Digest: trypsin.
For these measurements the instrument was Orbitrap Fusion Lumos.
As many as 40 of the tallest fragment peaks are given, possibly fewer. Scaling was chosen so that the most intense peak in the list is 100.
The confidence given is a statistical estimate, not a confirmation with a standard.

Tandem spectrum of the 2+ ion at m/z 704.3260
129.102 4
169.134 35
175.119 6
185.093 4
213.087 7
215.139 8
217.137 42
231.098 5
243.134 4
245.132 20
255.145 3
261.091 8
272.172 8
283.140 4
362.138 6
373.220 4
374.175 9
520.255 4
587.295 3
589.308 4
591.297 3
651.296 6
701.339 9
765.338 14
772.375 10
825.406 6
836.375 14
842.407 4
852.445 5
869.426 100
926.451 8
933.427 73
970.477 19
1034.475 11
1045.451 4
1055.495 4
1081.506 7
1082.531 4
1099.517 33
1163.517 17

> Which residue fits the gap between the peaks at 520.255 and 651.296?
They sit 131.041 apart, and that matches methionine (M) (residue mass 131.040).

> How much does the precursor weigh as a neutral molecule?
Evaluating 2 × (m/z − 1.00728) gives 1406.637 Da.

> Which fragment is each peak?
* 869.426 = y8-CH4SO
* 933.427 = y8
* 217.137 = a2
* 1099.517 = y10-CH4SO
* 245.132 = b2
* 970.477 = y9-CH4SO
* 1163.517 = y10
* 765.338 = y6
* 836.375 = y7
* 1034.475 = y9
* 772.375 = y7-CH4SO
* 701.339 = y6-CH4SO
* 374.175 = b3
* 272.172 = y2
* 261.091 = internal ME
* 213.087 = internal ET-H2O
* 362.138 = internal MET
* 175.119 = y1
* 651.296 = y5
* 231.098 = internal ET
* 373.220 = y3
* 283.140 = internal PAN
* 520.255 = y4
* 587.295 = y5-CH4SO
* 255.145 = y2-NH3

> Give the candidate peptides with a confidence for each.
1. LMETPANMM[+15.9949]TPR - very likely, 95%
2. LMETPANM[+15.9949]MTPR - long shot, 5%

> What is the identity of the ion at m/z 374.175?
mz=374.175; ion=b3; description=the first 3 residues (LME), charge 1+